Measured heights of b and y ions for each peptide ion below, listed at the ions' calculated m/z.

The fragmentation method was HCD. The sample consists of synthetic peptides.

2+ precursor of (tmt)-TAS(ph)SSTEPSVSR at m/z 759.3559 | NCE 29
175.1190	30	y1
262.1510	8	y2
331.2179	18	b1
402.2550	17	b2
545.3042	100	y5
674.3468	8	y6
775.3945	11	y7
862.4265	9	y8
949.4585	37	y9
973.4077	22	b7
1116.4569	4	y10

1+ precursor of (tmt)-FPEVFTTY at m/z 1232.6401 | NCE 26
283.1288	2	y2
377.2386	74	b1
384.1765	1	y3
474.2914	3	b2
531.2449	3	y4
603.3340	56	b3
630.3134	2	y5
702.4024	100	b4
849.4708	89	b5
856.4087	75	y7
950.5185	70	b6
1051.5662	60	b7

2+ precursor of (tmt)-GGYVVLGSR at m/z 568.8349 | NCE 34
175.1190	100	y1
262.1510	7	y2
287.1917	18	b1
319.1725	17	y3
344.2131	13	b2
432.2565	14	y4
507.2765	37	b3
531.3250	14	y5
606.3448	92	b4
630.3933	10	y6
705.4133	87	b5
793.4567	5	y7
818.4974	33	b6
850.4781	9	y8
875.5188	17	b7
962.5508	17	b8

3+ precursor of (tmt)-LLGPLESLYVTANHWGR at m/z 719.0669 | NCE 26
232.1404	15	y2
343.2543	8	b1
418.2197	21	y3
421.2068	25	y7^2
456.3383	8	b2
470.7410	10	y8^2
513.3598	15	b3
552.2727	29	y9^2
555.2786	19	y4
652.3307	15	y11^2
669.3216	27	y5
723.4966	23	b5
740.3587	35	y6
841.4064	100	y7
852.5392	23	b6
869.4905	17	b14^2
939.5712	44	b7
940.4748	46	y8
962.5302	8	b15^2
1052.6553	38	b8
1103.5381	40	y9
1215.7186	17	b9
1314.7871	8	b10